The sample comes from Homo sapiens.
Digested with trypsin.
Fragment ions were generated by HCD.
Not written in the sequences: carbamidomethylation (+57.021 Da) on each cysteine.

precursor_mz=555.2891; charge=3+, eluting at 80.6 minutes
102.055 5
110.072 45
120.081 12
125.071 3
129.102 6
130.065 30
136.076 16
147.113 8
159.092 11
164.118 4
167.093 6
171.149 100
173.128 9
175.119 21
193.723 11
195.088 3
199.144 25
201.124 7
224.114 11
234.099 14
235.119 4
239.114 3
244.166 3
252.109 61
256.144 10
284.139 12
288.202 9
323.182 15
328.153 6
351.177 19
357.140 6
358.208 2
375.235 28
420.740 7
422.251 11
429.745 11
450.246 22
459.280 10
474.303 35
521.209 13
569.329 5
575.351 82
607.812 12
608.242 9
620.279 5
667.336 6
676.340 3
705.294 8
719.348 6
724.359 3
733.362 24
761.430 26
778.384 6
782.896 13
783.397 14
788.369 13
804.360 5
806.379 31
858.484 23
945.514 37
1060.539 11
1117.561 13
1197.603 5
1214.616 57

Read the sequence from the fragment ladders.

The precursor at m/z 555.2891 with charge 3+ has a neutral mass of 1662.845 Da.

Take water plus a proton (19.018) as the start and read the y series from the C-terminus:
y1 175.119: +156.101 = R
y2 288.202: +113.083 = L/I
y3 375.235: +87.033 = S
y4 474.303: +99.068 = V
y5 575.351: +101.048 = T
y6 761.430: +186.079 = W
y7 858.484: +97.054 = P
y8 945.514: +87.030 = S
y9 1060.539: +115.025 = perhaps D
y10 1117.561: +57.022 = G
y11 1214.616: +97.055 = P
How far from the last y ion to MH+? 449.24 = residues not identified by this step

b ions in order from the N-terminus, measured from a proton (1.007):
b2 199.144: +198.137 = perhaps V + V
b? 450.246: +251.102 = a mass that would fit H + N
b? 719.348: +269.102 = residues not identified by this step
b? 806.379: +87.031 = S

So far the sequence reads [gap 198.137][gap 251.102]PG[gap 115.025]SPWTVSLR, with masses in place of the unread parts. Any L could be I.

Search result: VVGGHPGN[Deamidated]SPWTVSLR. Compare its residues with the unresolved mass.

The gap of 198.137 is VV, calculated 198.137.
The gap of 251.102 is GGH, calculated 251.102.
The gap of 115.025 is N[Deamidated], calculated 115.027.
Total: 1662.848 Da calculated, 1662.845 Da from the precursor.

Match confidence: confident, 99%
Assignments: 175.119 -> y1, 288.202 -> y2, 375.235 -> y3, 474.303 -> y4, 575.351 -> y5, 761.430 -> y6, 858.484 -> y7, 429.745 -> y7^2, 945.514 -> y8, 1060.539 -> y9, 1117.561 -> y10, 1214.616 -> y11, 607.812 -> y11^2, 676.340 -> y12^2, 733.362 -> y14^2, 782.896 -> y15^2, 199.144 -> b2, 450.246 -> b5, 719.348 -> b8, 806.379 -> b9, 358.208 -> y3-NH3, 420.740 -> y7-H2O^2, 667.336 -> y12-H2O^2, 724.359 -> y14-H2O^2, 788.369 -> b9-H2O, 171.149 -> a2, 422.251 -> a5, 778.384 -> a9, 167.093 -> int(GH-CO), 173.128 -> int(TV-CO), 195.088 -> int(GH), 201.124 -> int(TV), 235.119 -> int(HP), 252.109 -> int(GGH), 256.144 -> int(PW-CO), 284.139 -> int(PW), 351.177 -> int(VGGH), 357.140 -> int(PGN[Deamidated]S), 110.072 -> Imm-H, 159.092 -> Imm-W, 783.397 -> y15^2+i